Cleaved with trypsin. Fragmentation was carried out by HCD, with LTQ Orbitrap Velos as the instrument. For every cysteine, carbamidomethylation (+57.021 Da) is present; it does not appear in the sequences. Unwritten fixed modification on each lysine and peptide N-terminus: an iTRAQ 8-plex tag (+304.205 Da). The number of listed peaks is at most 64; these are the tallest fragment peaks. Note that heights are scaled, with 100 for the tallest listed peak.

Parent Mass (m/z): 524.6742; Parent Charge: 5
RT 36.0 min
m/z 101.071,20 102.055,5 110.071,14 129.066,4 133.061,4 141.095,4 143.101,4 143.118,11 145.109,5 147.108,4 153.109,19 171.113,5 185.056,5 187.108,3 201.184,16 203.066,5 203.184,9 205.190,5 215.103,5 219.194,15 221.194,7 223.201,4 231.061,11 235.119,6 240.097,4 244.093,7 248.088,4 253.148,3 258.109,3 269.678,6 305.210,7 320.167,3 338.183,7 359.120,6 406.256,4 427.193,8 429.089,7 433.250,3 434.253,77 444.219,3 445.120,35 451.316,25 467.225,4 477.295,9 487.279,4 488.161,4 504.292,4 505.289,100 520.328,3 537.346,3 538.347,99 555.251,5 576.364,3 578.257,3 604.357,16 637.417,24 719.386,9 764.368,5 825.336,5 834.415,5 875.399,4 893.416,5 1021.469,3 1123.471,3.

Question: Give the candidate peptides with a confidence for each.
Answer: EAVDDQESLHPSNQQVSK
Confidence: almost certain

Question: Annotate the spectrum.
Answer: y1 (451.316); y2 (538.347); y2^2+ (269.678); y3 (637.417); y6^2+ (504.292); b1 (434.253); b2 (505.289); b3 (604.357); b4 (719.386); b5 (834.415); b2-H2O (487.279); a1 (406.256); a2 (477.295); a3 (576.364); int(AV-CO) (143.118); int(AV) (171.113); int(VS) (187.108); int(DD-CO) (203.066); int(VD) (215.103); int(DD) (231.061); int(HP) (235.119); int(QE-H2O) (240.097); int(DQ) (244.093); int(QE) (258.109); int(SLH-H2O) (320.167); int(SLH) (338.183); int(DDQ) (359.120); int(PSNQ) (427.193); int(ESLH) (467.225); int(DDQE) (488.161); int(PSNQQ) (555.251); imm(Q) (101.071); imm(E) (102.055); imm(H) (110.071); cleaved tag (305.210)

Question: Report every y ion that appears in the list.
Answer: y1, y2, y3 and y6.

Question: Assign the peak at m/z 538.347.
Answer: The ion at m/z 538.347 is y2, corresponding to the last 2 residues (SK), charge 1+.

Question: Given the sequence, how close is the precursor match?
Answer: The theoretical m/z is 524.6752, which gives an error of -2.0 ppm.